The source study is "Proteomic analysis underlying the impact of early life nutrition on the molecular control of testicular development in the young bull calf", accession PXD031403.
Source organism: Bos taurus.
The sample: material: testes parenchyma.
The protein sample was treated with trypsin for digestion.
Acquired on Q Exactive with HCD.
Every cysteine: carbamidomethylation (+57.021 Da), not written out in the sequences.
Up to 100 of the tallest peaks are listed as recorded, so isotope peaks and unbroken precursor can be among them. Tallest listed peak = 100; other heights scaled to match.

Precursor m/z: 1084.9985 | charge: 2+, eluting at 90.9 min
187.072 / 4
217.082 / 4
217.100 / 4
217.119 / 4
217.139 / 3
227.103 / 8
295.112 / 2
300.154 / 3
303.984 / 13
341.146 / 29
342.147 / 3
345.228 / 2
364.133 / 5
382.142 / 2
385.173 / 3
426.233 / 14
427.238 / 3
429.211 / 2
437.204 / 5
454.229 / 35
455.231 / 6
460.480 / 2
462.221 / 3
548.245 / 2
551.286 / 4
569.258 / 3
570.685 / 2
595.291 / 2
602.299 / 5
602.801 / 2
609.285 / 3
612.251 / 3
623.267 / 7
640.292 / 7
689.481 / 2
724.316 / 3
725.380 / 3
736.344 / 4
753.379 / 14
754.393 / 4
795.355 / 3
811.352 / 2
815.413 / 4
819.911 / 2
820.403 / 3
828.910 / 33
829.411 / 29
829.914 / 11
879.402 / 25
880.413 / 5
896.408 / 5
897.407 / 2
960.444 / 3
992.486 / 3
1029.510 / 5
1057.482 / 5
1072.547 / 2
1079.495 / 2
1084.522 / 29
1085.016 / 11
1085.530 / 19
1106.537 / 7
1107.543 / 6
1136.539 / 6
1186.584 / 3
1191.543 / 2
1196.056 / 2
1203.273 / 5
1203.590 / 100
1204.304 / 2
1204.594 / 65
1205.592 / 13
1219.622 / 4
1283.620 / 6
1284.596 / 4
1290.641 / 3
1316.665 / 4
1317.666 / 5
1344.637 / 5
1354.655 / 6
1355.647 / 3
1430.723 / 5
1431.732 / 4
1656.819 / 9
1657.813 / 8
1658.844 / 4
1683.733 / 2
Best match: MYSVNGYAFGSLPGLSM[+15.9949]CAK [strong, 90%]
Modifications: oxidation on M17; Cleavages seen: 8 of 19; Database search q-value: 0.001; From protein: ferroxidase (CP, A0A3Q1NJB1); Protein positions: 259-278; Measured neutral mass: 2167.982 Da; Residues whose order the peaks leave open: M1-Y2, V4-Y7, G10-S11, P13-L15, S16-K20
Fragment assignments: [(295.112, "b2"), (364.133, "b3-18"), (382.142, "b3"), (612.251, "y5"), (815.413, "y8-64"), (879.402, "y8"), (880.413, "y8 13C"), (992.486, "y9"), (1072.547, "y11-64"), (1136.539, "y11"), (1219.622, "y12-64"), (1283.620, "y12"), (1354.655, "y13"), (1355.647, "y13 13C")]